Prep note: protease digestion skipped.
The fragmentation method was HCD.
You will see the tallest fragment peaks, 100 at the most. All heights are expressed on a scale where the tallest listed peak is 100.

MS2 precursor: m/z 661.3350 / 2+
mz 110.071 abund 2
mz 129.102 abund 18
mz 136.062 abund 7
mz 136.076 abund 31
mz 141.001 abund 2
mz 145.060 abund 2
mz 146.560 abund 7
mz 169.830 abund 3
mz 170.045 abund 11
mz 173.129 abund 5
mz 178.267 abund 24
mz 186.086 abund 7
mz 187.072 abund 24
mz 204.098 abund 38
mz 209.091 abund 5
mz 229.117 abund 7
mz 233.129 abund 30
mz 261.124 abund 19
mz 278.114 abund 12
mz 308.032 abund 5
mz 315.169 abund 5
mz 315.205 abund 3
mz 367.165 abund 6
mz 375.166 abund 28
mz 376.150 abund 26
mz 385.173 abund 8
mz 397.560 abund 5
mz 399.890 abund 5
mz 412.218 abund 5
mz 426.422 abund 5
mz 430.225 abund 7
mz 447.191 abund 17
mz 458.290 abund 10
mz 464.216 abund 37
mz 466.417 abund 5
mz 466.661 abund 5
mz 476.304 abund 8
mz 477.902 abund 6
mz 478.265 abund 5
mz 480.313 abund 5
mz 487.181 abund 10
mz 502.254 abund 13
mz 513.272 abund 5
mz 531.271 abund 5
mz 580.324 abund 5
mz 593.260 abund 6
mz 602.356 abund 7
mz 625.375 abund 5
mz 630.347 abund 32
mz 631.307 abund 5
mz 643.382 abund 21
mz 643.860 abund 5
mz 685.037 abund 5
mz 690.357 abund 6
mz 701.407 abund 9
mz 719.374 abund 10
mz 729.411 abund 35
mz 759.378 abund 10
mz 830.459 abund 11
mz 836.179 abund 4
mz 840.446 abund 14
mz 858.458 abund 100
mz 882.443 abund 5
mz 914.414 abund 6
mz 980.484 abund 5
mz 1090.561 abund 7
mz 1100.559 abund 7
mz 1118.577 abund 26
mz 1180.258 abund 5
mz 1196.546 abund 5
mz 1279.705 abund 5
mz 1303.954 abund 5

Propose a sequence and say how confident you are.
KVSDTVVEPYNA
How sure: 99%
Lower-ranked matches: none in contention

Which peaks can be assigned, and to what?
136.076 -> Imm-Y, 186.086 -> y2-H2O, 187.072 -> y2-NH3, 204.098 -> y2, 229.117 -> internal VE, 233.129 -> internal PY-CO, 261.124 -> internal PY, 278.114 -> internal YN, 315.205 -> b3, 367.165 -> y3, 375.166 -> internal PYN, 412.218 -> b4-H2O, 430.225 -> b4, 447.191 -> y4-NH3, 464.216 -> y4, 478.265 -> b9^2, 513.272 -> b5-H2O, 531.271 -> b5, 593.260 -> y5, 602.356 -> a6, 630.347 -> b6, 729.411 -> b7, 830.459 -> a8, 840.446 -> b8-H2O, 858.458 -> b8, 1100.559 -> b10-H2O, 1118.577 -> b10